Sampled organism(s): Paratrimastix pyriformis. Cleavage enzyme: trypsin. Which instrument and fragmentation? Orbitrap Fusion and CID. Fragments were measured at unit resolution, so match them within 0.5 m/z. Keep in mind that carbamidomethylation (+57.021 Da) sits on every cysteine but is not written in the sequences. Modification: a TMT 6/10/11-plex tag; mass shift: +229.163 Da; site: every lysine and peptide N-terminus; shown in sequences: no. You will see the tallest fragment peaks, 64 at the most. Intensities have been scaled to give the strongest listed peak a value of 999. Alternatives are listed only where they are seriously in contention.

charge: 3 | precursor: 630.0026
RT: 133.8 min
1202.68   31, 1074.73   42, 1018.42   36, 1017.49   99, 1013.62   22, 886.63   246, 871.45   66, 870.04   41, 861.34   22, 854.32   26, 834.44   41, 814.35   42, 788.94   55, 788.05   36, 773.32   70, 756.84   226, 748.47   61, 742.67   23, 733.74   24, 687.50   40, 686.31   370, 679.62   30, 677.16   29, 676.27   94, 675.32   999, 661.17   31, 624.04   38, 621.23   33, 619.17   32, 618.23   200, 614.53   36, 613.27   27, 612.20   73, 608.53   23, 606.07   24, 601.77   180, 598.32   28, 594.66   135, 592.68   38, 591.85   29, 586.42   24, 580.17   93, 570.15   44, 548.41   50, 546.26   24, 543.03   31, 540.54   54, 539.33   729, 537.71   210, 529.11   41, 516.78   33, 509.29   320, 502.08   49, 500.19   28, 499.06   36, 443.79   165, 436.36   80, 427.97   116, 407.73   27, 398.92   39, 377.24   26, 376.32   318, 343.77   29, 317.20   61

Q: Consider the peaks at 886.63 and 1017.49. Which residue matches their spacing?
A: The gap equals 130.86 and corresponds to methionine (M), which has a residue mass of 131.04.

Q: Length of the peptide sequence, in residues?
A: It contains 12 residues.

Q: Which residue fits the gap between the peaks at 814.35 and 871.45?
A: The peaks are 57.10 apart, matching glycine (G) with residue mass 57.02.

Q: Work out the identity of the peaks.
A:
| m/z | ion |
|---|---|
| 376.32 | y1 +K |
| 539.33 | y2 +Y |
| 686.31 | y3 +F |
| 814.35 | y4 +Q |
| 407.73 | y4 2+ |
| 871.45 | y5 +G |
| 773.32 | b5 |
| 886.63 | b6 +L |
| 443.79 | b6 2+ |
| 1017.49 | b7 +M |
| 509.29 | b7 2+ |
| 537.71 | b8 2+ +G |
| 1202.68 | b9 +Q |
| 601.77 | b9 2+ |
| 675.32 | b10 2+ +F |
| 377.24 | y1 iso1 |
| 687.50 | y3 iso1 |
| 1018.42 | b7 iso1 |

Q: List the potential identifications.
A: EAVEDLMGQFYK (near certain, 99%)

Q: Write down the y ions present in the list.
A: y1, y2, y3, y4 and y5.

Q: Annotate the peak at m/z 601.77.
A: m/z: 601.77 | Ion: b9 2+ | Description: the first 9 residues (EAVEDLMGQ), charge 2+